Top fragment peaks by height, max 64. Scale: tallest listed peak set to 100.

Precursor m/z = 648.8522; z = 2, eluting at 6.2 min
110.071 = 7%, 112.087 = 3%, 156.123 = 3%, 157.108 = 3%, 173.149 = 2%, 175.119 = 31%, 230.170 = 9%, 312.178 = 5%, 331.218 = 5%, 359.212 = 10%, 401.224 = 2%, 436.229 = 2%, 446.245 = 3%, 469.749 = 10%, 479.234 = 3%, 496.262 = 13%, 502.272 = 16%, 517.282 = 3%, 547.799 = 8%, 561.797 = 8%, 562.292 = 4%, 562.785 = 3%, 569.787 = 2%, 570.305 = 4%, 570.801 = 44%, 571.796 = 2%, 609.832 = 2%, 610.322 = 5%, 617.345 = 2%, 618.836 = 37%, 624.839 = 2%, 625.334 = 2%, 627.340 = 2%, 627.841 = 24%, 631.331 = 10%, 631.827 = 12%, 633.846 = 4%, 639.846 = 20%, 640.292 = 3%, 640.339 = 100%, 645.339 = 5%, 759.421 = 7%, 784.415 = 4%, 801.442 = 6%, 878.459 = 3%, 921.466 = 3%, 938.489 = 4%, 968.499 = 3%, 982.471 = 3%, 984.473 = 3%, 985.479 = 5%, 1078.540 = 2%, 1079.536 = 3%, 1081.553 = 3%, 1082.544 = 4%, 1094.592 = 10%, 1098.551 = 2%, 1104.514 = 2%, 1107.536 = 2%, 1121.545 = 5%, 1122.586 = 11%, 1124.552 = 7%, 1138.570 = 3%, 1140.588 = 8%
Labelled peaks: 175.119 (y1 +R), 312.178 (y2 +H), 496.262 (y4 +PS), 938.489 (y8), 469.749 (y8++), 359.212 (b1 +[TMT6plex]-E), 446.245 (b2 +S), 517.282 (b3 +A), 645.339 (b4 +Q), 801.442 (b5 +R), 401.224 (b5++), 1122.586 (b8 +PSH), 561.797 (b8++), 157.108 (y1-H2O), 479.234 (y4-NH3), 921.466 (y8-NH3), 784.415 (b5-NH3), 968.499 (b7-NH3), 331.218 (a1), 617.345 (a4), 1094.592 (a8), 639.846 (precursor-H2O++), 640.339 (precursor-NH3++), 110.071 (imm(H)), 112.087 (imm(R-NH3)), 230.170 (whole tag)
ID: [TMT6plex]-ESAQRPSHR
Confidence in the match: almost certain
Elemental formula: C50[13C]4H90N19[15N]O17
Calculated monoisotopic mass: 1295.6897 Da
Precursor mass error: +0.1 ppm
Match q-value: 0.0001
Protein: Carboxylesterase 1D (Ces1d, Q8VCT4)
Position in protein: 552-560
Neutral mass: 1295.690 Da
Residues the ladder does not order: P6-S7

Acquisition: Biological source: Mus musculus. The sample: strain: C57BL/6N; sex: male and female mixed in TMT set. Digestion of the proteins employed trypsin. Instrument and fragmentation method: Orbitrap Exploris 240, HCD.